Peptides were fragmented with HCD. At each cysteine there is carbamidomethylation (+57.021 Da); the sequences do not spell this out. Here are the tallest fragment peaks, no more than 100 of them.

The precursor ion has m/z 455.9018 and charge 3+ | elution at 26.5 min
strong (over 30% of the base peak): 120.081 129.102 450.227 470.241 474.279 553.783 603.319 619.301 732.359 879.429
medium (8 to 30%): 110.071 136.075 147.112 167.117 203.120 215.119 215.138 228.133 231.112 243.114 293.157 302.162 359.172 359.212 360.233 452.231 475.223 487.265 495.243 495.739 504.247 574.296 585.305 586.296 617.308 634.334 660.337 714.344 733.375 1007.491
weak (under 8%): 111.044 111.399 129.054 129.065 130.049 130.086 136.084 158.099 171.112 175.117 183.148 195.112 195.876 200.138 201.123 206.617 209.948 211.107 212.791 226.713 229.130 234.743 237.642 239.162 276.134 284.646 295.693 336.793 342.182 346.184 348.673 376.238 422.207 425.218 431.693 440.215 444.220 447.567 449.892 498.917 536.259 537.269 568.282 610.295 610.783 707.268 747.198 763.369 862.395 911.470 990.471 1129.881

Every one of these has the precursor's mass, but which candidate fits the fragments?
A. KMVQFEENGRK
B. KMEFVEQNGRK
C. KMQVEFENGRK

Candidate A. b and y ions matched: 18 for A, 8 for B and 13 for C.

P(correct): 99%
Peak identities:
120.08 imm. F
129.10 y1-H2O
130.09 y1-NH3
147.11 y1
200.14 int(VQ-CO)
228.13 int(VQ)
229.13 y4-NH3++
237.64 y4++
243.11 b2-NH3
276.13 int(QF)
293.16 y5-H2O++
302.16 y5++
342.18 b3-NH3
359.17 int(MVQ)
359.21 b3
360.23 y3
440.22 y7++
449.89 precursor-H2O+++
450.23 precursor-NH3+++
470.24 b4-NH3
474.28 y4
487.27 b4
495.24 y8-H2O++
495.74 y8-NH3++
504.25 y8++
553.78 y9++
585.31 y5-H2O
586.30 y5-NH3
603.32 y5
610.30 b10++
610.78 y10-NH3++
617.31 b5-NH3
619.30 y10++
634.33 b5
714.34 y6-H2O
732.36 y6
763.37 b6
862.40 y7-NH3
879.43 y7
990.47 y8-NH3
1007.49 y8